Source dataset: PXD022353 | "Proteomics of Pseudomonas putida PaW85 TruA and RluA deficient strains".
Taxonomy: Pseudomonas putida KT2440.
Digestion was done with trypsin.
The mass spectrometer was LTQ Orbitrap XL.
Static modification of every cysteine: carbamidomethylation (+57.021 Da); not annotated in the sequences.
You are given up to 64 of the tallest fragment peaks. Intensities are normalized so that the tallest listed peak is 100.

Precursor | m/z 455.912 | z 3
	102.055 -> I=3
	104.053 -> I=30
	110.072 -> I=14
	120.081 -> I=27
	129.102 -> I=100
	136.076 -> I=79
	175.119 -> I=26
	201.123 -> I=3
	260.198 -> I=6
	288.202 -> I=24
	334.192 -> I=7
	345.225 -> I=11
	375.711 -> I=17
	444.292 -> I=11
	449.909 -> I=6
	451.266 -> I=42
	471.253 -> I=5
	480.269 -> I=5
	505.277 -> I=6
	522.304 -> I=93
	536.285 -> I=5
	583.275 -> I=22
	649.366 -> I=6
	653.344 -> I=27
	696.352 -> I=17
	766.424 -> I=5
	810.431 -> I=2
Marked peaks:
* 522.304 = y4
* 136.076 = imm(Y)
* 451.266 = y3
* 104.053 = imm(M)
* 653.344 = y5
* 175.119 = y1
* 288.202 = y2
* 583.275 = b5-17
* 696.352 = b6-17
* 505.277 = y8^2
* 449.909 = precursor-18^3
* 766.424 = y6
* 102.055 = imm(E)
Peptide: QEVKDLMAYLR
Confidence: 0.99
Elemental formula: C60H100N16O18S; Calculated mass: 1364.7122 Da; Explained intensity: 63%; From protein: ATP-dependent DNA helicase Rep (rep, Q88CB7); Protein positions: 381-391; Observed mass: 1364.714 Da